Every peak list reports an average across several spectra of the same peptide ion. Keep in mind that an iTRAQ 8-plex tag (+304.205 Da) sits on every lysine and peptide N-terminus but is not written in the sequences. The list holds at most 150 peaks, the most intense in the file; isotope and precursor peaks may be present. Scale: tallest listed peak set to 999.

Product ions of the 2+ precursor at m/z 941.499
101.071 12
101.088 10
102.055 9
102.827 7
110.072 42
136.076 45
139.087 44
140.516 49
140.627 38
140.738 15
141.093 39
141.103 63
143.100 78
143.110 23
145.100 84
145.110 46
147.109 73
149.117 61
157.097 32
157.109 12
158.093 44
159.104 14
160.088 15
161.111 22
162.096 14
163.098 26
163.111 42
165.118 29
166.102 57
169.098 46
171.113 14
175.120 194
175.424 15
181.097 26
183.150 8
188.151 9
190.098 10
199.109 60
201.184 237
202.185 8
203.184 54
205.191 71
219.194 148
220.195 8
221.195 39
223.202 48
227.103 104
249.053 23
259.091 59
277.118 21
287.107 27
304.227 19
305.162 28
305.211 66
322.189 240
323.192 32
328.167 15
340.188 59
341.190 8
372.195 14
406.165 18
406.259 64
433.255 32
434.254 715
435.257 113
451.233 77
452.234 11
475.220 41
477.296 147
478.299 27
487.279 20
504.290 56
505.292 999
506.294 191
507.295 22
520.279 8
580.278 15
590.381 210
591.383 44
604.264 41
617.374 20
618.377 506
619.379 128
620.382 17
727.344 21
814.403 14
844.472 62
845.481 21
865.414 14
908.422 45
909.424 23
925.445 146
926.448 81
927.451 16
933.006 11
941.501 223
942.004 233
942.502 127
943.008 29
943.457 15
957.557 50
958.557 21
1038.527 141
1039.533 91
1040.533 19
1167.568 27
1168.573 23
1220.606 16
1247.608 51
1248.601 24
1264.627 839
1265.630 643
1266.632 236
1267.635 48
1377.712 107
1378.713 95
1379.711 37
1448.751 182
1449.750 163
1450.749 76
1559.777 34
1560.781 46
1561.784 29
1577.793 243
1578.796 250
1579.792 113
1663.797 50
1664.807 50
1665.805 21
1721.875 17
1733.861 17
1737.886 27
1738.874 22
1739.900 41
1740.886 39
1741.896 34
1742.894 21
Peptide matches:
* EAIPELPTFEEFR, probability 99%
Molecular formula: C80[13C]7H132N19[15N]O26
Share of listed intensity explained: 73%
Bonds covered: 11 of 12
Residues the ladder does not order: P7-T8
Annotation:
mz,ion
102.055,imm E
157.109,y1-H2O
158.093,y1-NH3
171.113,PT-CO internal
175.120,y1
181.097,PT-H2O internal
199.109,PT internal
227.103,PE internal
259.091,EE internal
277.118,FE internal
305.162,y2-NH3
305.211,cleaved tag
322.189,y2
323.192,y2 iso1
340.188,IPE internal
341.190,IPE internal iso1
406.165,FEE internal
406.259,a1
434.254,b1
435.257,b1 iso1
451.233,y3
452.234,y3 iso1
475.220,PTFE internal
477.296,a2
478.299,a2 iso1
487.279,b2-H2O
505.292,b2
506.294,b2 iso1
507.295,b2 iso2
580.278,y4
590.381,a3
591.383,a3 iso1
604.264,PTFEE internal
618.377,b3
619.379,b3 iso1
620.382,b3 iso2
727.344,y5
844.472,b5
845.481,b5 iso1
908.422,y7-NH3
909.424,y7-NH3 iso1
925.445,y7
926.448,y7 iso1
927.451,y7 iso2
941.501,parent++
942.004,parent++ iso1
942.502,parent++ iso2
943.008,parent++ iso3
957.557,b6
958.557,b6 iso1
1038.527,y8
1039.533,y8 iso1
1040.533,y8 iso2
1167.568,y9
1168.573,y9 iso1
1247.608,y10-NH3
1248.601,y10-NH3 iso1
1264.627,y10
1265.630,y10 iso1
1266.632,y10 iso2
1267.635,y10 iso3
1377.712,y11
1378.713,y11 iso1
1379.711,y11 iso2
1448.751,y12
1449.750,y12 iso1
1450.749,y12 iso2

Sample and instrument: Origin (species): Escherichia coli. Fragmented using HCD.